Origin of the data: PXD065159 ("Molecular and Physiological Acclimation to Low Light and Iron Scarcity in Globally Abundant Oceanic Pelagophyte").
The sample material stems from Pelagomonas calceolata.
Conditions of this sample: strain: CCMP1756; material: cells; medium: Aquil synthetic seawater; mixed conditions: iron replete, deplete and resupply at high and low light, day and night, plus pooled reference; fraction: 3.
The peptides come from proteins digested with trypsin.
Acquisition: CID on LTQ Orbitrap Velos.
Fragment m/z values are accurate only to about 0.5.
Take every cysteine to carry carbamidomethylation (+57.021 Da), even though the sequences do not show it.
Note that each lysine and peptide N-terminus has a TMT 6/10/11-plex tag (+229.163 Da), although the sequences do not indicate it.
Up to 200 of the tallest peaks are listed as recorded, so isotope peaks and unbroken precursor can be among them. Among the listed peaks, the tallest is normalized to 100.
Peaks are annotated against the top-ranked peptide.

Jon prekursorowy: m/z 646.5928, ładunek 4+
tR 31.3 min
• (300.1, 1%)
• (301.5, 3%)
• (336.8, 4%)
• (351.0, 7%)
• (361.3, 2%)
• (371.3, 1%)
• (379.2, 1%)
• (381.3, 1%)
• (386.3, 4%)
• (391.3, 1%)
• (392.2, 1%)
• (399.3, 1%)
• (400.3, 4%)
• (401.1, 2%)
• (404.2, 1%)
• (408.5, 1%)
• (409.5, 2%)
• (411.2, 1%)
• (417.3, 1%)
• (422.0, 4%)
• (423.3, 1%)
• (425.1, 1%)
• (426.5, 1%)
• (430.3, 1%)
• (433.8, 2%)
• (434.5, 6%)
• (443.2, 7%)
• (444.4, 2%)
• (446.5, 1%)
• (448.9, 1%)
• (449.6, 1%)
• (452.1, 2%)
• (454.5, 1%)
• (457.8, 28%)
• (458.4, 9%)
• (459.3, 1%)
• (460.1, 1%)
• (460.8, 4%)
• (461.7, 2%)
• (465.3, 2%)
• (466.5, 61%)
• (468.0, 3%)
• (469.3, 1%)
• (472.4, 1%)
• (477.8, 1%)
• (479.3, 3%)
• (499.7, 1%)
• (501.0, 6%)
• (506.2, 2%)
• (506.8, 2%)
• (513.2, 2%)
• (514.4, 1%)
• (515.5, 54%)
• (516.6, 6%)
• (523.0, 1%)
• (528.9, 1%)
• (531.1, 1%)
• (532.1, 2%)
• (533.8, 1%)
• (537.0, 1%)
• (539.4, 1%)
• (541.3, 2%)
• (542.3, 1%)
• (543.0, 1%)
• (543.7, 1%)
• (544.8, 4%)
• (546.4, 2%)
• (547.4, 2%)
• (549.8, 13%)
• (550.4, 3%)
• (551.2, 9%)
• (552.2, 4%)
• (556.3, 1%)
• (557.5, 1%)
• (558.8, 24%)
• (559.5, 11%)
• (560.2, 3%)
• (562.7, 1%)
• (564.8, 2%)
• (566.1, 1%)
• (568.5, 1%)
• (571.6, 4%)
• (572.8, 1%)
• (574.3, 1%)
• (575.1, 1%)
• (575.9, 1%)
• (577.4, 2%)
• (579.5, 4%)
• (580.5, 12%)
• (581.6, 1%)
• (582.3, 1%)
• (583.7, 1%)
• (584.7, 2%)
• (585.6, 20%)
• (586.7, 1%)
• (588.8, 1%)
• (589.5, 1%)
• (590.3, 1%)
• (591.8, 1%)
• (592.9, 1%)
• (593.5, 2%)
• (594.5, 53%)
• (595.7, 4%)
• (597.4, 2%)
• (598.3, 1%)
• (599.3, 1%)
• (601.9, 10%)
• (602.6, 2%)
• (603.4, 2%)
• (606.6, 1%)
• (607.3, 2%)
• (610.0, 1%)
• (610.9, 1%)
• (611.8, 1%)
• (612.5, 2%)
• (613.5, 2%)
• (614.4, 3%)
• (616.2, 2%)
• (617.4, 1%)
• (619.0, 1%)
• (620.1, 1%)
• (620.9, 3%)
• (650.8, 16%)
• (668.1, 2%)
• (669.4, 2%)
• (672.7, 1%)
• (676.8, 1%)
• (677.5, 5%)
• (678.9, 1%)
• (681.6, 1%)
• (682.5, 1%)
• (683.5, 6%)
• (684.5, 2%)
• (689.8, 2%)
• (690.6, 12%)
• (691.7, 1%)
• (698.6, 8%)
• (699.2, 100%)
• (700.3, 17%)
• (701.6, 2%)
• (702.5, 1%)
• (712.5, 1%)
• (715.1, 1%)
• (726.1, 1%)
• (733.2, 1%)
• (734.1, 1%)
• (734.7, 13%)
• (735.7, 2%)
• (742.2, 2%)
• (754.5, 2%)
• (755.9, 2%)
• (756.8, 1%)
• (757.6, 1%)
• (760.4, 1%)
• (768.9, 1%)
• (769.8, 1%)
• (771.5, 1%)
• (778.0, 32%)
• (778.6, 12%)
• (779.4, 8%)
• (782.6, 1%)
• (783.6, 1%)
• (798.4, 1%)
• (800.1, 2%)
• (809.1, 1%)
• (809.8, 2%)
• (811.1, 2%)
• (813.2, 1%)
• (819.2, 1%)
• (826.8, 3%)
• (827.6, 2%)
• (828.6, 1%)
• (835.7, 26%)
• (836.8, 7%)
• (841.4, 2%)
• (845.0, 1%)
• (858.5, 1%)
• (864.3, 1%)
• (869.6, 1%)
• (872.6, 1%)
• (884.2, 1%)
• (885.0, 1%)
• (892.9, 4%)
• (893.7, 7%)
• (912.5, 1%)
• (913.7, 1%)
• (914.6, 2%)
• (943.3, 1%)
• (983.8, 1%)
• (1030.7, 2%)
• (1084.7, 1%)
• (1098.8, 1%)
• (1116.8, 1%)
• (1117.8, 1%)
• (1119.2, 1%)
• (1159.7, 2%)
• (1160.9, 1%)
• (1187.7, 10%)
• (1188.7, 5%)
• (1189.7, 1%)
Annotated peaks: 699.2 y15++, 466.5 y15+++, 515.5 b8++, 594.5 b10++, 778.0 y17++, 457.8 b7++, 835.7 y18++, 558.8 b9++, 650.8 y14++, 734.7 y16++, 601.9 y13++, 1187.7 b10+, 551.2 y12++, 443.2 y5+, 1188.7 b10+ isotope, 892.9 y19++, 841.4 y9-NH3+, 444.4 y5+ isotope
Match: RTAAAVDDSAPPTTAASATRPGGGR [0.99]
Modifications: only the fixed ones
Elemental formula: C103[13C]4H180N35[15N]O38
Calculated monoisotopic mass: 2582.3364 Da
Intensity explained: 52%
Precursor neutral mass: 2582.342 Da
Residues the ladder does not order: R1-V6, T14-R20, P21-R25